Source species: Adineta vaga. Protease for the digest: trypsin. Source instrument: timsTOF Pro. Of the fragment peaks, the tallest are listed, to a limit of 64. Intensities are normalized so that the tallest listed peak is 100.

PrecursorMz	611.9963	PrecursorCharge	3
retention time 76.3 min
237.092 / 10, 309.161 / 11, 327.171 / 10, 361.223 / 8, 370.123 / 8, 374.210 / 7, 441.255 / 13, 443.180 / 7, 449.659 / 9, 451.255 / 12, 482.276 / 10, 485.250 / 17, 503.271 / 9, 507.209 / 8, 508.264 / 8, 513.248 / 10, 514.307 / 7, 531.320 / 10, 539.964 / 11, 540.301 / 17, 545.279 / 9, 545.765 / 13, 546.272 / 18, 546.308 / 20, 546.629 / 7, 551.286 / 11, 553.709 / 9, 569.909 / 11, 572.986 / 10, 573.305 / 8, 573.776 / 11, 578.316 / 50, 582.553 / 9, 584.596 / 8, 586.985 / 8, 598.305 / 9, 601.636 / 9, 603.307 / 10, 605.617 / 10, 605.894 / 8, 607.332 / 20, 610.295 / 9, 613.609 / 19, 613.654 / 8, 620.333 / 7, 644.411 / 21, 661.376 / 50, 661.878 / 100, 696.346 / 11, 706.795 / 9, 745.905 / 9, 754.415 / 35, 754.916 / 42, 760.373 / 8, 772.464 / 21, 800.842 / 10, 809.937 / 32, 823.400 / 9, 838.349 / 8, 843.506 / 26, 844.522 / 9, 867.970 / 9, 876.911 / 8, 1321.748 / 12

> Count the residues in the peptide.
Its length is 16 residues.

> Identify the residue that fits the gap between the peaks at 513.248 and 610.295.
Taking the difference yields 97.047, in agreement with proline (P), residue mass 97.053.

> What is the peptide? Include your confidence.
TPQWPIMHAQLLGVSR
Chance of being right: 99%
Close rivals: nothing close

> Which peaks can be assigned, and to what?
661.376 (y12^2+) | 578.316 (y15^3+) | 754.916 (y13^2+ iso1) | 754.415 (y13^2+) | 809.937 (y14-NH3^2+) | 843.506 (y8) | 772.464 (y7) | 644.411 (y6) | 485.250 (a4) | 1321.748 (y12) | 309.161 (b3-H2O) | 327.171 (b3) | 482.276 (y9-NH3^2+) | 513.248 (b4) | 531.320 (y5) | 745.905 (y13-NH3^2+) | 610.295 (b5) | 361.223 (y3) | 514.307 (y5-NH3)